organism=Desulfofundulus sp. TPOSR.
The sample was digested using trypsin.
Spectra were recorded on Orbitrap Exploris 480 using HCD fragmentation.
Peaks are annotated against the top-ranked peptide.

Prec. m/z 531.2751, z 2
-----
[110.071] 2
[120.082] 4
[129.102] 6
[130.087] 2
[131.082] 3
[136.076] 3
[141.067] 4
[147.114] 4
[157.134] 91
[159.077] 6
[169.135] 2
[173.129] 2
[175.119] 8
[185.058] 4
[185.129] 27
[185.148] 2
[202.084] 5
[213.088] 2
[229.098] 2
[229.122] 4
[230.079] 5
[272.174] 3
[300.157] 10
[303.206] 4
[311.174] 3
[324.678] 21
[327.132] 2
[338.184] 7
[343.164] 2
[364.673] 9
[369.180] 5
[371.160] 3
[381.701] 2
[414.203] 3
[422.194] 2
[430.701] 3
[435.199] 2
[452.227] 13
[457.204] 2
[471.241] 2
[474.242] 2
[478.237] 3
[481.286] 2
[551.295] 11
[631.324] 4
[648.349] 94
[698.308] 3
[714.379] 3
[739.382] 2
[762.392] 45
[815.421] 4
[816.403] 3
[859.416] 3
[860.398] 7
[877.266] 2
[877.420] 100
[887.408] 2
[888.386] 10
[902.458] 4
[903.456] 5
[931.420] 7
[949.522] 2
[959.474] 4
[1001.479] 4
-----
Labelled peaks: 136.076 Y immonium, 157.134 a2, 175.119 y1, 185.129 b2, 202.084 int DN-CO, 230.079 int DN, 300.157 b3, 311.174 int NPV, 324.678 y5^2, 327.132 int DNP, 338.184 y2, 343.164 int IDN, 381.701 y6^2, 414.203 b4, 430.701 y7-NH3^2, 435.199 y3-NH3, 452.227 y3, 551.295 y4, 631.324 y5-NH3, 648.349 y5, 762.392 y6, 859.416 y7-H2O, 860.398 y7-NH3, 877.420 y7
Call: AIDNPVNYR (0.99)
Formula: C46H72N14O15
Share of listed intensity explained: 77%
Backbone bonds with an ion: 7 of 8
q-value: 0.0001
Protein match: Aminotransferase (SAMN02745219_00355, A0A1M6B9D4)
Residues: 55-63
Measured neutral mass: 1060.536 Da
Order taken from the database: A1-I2